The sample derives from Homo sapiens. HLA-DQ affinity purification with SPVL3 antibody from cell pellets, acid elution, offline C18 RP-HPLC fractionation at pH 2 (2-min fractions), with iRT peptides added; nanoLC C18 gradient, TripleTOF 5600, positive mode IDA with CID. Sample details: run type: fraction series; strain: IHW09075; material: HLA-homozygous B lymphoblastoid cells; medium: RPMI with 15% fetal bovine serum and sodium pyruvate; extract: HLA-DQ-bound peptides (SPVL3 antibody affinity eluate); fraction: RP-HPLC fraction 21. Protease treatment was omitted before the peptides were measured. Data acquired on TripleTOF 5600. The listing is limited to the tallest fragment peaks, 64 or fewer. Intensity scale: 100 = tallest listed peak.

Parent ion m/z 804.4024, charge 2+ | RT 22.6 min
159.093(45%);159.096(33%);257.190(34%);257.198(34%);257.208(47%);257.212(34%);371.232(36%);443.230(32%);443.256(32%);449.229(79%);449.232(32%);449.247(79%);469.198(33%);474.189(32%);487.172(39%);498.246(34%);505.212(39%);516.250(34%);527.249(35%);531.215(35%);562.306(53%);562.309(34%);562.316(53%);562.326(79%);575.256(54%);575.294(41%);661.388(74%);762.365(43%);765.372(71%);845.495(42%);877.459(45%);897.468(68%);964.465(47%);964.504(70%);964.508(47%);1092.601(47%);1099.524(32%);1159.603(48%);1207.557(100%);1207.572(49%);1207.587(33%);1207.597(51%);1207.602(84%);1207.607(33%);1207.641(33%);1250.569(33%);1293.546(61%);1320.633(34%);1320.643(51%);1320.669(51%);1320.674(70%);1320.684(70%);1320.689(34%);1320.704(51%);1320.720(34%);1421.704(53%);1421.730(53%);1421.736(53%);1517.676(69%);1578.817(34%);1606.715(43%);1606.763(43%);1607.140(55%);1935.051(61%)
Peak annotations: 449.232 = y5 | 562.316 = y6 +L | 661.388 = y7 +V | 877.459 = y9 +SE | 964.504 = y10 +S | 1207.587 = y12 +DQ | 1320.669 = y13 +L | 1421.704 = y14 +T | 516.250 = b4 | 1159.603 = b10 | 498.246 = b4-18 | 159.093 = immonium W
Ranked matches:
* WTLDQSSEVLGSGKT (almost certain, 99%)
PTMs: none | Calculated mass: 1606.7839 Da | Share of listed intensity explained: 19% | Bond coverage: 9 of 14 | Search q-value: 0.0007 | Neutral mass: 1606.790 Da